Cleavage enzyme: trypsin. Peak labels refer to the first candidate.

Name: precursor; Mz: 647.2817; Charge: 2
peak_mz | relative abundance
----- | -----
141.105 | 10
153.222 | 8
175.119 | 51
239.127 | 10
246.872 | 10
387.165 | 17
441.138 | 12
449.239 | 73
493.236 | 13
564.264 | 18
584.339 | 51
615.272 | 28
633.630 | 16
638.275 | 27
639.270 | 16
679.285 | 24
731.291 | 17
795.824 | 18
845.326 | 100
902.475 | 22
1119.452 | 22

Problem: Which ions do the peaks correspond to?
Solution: y1 (175.119), y3 (449.239), y4 (564.264), y5 (679.285), b3 (387.165), b5 (615.272), b7 (845.326), b9 (1119.452), parent-H2O++ (638.275)

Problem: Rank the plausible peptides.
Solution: {"RDDLDDDHHR": "very high"}

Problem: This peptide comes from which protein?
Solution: Splicing factor U2af large subunit B (U2AF65B, Q8L716), residues 119 to 128 (shared; other genes: 2).